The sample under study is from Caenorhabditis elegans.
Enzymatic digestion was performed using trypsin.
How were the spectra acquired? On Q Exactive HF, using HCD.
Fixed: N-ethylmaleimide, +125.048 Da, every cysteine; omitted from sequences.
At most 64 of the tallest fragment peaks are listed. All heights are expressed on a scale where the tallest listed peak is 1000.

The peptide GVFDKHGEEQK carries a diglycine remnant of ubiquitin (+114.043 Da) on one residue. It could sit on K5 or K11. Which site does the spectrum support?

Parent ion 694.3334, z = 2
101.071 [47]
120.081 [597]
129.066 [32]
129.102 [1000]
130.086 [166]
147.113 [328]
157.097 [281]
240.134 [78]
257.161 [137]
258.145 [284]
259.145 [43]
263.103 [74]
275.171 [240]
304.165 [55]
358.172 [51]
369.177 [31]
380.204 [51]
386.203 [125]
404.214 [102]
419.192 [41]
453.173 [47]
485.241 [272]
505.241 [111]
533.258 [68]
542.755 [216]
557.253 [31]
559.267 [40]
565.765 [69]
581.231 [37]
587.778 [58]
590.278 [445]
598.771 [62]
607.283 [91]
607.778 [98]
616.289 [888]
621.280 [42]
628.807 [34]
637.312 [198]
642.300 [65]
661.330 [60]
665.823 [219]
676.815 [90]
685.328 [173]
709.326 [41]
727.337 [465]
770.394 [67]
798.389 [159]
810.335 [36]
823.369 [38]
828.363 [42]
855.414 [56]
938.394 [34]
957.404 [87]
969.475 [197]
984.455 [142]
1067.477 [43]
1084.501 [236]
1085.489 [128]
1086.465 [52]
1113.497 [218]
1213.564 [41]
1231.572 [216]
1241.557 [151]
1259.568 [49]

The site that agrees with y1 at 147.113, y5 at 590.278 and y6 at 727.337 is K5 and not K11. The modification is on K5: GVFDK[GG]HGEEQK.

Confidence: 99%
Marked peaks: a2 at 129.102; y9++ at 616.289; immonium F at 120.081; y6 at 727.337; y5 at 590.278; y1 at 147.113; y2-NH3 at 258.145; b2 at 157.097; y7++ at 485.241; y2 at 275.171; y8 at 1084.501; y10++ at 665.823; b9 at 1113.497; y8++ at 542.755; y9 at 1231.572; y7 at 969.475; precursor-H2O++ at 685.328; y1-NH3 at 130.086; b6 at 798.389; b10 at 1241.557; b8 at 984.455; y2-H2O at 257.161; y3-H2O at 386.203; internal FDK[GG] at 505.241; y3 at 404.214; y9-NH3++ at 607.778; y9-H2O++ at 607.283; internal FD at 263.103; y4 at 533.258; a6 at 770.394; internal FDK[GG]H at 642.300; b5 at 661.330; b7 at 855.414; b3 at 304.165; internal DK[GG] at 358.172; internal K[GG]H at 380.204; immonium Q at 101.071; internal HGEE at 453.173; y8-NH3 at 1067.477; b10++ at 621.280; b4 at 419.192; y9-H2O at 1213.564; y6-H2O at 709.326; b9++ at 557.253